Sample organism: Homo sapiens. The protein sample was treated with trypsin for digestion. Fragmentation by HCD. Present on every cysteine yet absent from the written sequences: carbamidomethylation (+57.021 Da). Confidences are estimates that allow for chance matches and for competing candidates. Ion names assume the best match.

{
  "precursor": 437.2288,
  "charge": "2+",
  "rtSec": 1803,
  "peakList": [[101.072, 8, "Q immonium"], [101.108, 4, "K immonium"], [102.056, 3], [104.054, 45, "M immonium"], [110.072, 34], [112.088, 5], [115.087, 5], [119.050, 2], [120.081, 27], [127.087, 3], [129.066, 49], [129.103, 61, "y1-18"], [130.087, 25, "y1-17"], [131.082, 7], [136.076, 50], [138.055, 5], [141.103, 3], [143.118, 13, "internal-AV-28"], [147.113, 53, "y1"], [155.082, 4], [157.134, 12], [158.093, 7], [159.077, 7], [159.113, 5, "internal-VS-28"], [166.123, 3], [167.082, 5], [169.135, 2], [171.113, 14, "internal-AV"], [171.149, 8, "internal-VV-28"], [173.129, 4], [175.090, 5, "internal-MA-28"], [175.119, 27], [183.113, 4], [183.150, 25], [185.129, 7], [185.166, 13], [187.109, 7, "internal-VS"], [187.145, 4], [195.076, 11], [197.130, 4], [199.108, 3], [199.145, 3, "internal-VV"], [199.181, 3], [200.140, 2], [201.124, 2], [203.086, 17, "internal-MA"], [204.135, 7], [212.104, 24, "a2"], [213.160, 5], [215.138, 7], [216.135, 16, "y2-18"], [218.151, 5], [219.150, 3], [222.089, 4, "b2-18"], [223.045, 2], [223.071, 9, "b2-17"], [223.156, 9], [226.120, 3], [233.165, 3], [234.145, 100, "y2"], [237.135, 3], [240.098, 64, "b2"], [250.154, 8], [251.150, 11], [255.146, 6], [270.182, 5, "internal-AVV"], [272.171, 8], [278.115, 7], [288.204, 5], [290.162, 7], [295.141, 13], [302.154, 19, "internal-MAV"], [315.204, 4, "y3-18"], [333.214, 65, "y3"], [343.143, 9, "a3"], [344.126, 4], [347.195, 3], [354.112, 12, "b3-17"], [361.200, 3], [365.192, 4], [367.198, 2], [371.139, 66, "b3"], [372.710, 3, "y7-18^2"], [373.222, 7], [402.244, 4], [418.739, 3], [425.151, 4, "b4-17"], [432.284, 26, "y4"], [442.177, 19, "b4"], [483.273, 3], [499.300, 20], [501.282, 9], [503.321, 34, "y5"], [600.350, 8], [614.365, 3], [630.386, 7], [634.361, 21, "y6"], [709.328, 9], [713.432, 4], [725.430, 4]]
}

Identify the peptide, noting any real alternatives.
[Gln->pyro-Glu]-QQMAVVSK
How sure: high, 99%
Other candidates: none in contention

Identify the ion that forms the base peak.
That's y2 at m/z 234.145, in other words the last 2 residues (SK), charge 1+.

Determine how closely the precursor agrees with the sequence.
That is an error of +0.5 ppm, since the calculated m/z is 437.2286.